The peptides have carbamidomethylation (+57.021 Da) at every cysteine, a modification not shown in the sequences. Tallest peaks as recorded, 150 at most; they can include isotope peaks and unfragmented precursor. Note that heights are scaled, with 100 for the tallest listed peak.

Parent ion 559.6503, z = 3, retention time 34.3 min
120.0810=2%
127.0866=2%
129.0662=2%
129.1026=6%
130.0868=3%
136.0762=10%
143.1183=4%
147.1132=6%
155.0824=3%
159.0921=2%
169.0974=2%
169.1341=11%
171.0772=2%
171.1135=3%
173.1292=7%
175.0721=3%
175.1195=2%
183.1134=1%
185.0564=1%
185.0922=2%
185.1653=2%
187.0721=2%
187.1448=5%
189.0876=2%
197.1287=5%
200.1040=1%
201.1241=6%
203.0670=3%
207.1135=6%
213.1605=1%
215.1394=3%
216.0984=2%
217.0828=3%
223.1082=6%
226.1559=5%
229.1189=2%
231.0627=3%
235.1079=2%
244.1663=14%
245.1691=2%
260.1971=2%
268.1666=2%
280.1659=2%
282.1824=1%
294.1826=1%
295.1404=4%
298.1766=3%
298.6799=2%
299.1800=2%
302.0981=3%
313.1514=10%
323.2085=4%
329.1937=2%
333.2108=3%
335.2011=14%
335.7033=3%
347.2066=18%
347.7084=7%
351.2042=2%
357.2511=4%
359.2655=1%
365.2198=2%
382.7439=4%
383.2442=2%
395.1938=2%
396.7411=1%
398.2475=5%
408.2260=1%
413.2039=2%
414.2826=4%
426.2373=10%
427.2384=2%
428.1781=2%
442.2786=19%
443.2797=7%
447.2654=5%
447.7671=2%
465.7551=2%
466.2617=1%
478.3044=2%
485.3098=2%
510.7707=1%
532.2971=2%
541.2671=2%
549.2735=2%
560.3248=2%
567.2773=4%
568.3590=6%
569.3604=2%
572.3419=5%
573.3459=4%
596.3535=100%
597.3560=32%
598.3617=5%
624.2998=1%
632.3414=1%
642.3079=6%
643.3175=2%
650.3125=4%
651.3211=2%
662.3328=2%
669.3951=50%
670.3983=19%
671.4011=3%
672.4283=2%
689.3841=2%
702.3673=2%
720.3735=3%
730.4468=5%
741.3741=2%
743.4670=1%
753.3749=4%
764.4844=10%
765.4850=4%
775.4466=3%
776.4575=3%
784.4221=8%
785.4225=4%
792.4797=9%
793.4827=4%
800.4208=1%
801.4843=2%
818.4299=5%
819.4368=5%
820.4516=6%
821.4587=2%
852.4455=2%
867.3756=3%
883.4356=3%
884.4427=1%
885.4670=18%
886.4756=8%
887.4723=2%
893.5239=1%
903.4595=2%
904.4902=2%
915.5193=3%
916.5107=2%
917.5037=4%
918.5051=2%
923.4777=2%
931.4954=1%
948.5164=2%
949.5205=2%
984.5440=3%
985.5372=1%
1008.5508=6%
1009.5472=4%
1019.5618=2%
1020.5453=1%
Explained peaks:
  147.1132 y_1
  244.1663 y_2
  357.2511 y_3
  485.3098 y_4
  572.3419 y_5
  669.3951 y_6
  335.2011 y_6 2+
  784.4221 y_7
  885.4670 y_8
  984.5440 y_9
  329.1937 b_3
  442.2786 b_4
  596.3535 b_6
  347.2066 b_7 2+
  792.4797 b_8
  396.7411 b_8 2+
  893.5239 b_9
  447.2654 b_9 2+
  1008.5508 b_10
  129.1026 y_1-H2O
  130.0868 y_1-NH3
  226.1559 y_2-H2O
  532.2971 y_10-H2O 2+
  775.4466 b_8-NH3
  414.2826 a_4
  568.3590 a_6
  764.4844 a_8
  127.0866 internal-PG-CO
  155.0824 internal-PG
  169.1341 internal-PV-CO
  173.1292 internal-VT-CO
  183.1134 internal-VT-H2O
  185.0922 internal-PS
  187.1448 internal-TL-CO
  189.0876 internal-TD-CO
  197.1287 internal-PV
  201.1241 internal-VT
  215.1394 internal-TL
  216.0984 internal-SQ
  217.0828 internal-TD
  268.1666 internal-LPG
  280.1659 internal-PVT-H2O
  295.1404 internal-PSQ-H2O
  298.1766 internal-PVT
  313.1514 internal-PSQ
  351.2042 internal-PGPV
  413.2039 internal-PVTD
  426.2373 internal-PSQL
  428.1781 internal-DPSQ
  567.2773 internal-PGPVTD
  245.1691 y_2 isotope
  335.7033 y_6 2+ isotope
  347.7084 b_7 2+ isotope
  427.2384 internal-PSQL isotope
  443.2797 b_4 isotope
  447.7671 b_9 2+ isotope
  569.3604 a_6 isotope
  573.3459 y_5 isotope
  597.3560 b_6 isotope
  598.3617 b_6 2nd isotope
  670.3983 y_6 isotope
  671.4011 y_6 2nd isotope
  765.4850 a_8 isotope
  785.4225 y_7 isotope
  793.4827 b_8 isotope
  886.4756 y_8 isotope
  887.4723 y_8 2nd isotope
  1009.5472 b_10 isotope
Plausible peptides:
  ARTLPGPVTDPSQLPK (very high)
Mods: none
Chemical formula: C74H125N21O23
Calculated monoisotopic mass: 1675.9257 Da
Explained intensity: 72%
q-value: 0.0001
Order taken from the database: A1-T3, P5-G6
Probably mixed in: VAQDQVLAFK (2+, m/z 559.81): b_2 171.1135, y_2 294.1826, y_3 365.2198, y_4 478.3044, y_8 948.5164, y_9 1019.5618

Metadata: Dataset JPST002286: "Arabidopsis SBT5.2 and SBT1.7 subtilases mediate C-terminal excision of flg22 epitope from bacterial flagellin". Conditions of this sample: organism: Arabidopsis thaliana; strain: Columbia; material: submerged culture medium; genotype: wild type; medium: B5 liquid medium with 1% sucrose; extract: Lys-C/trypsin digest. Proteins were proteolysed with trypsin. Acquisition details: instrument Q Exactive, fragmentation HCD.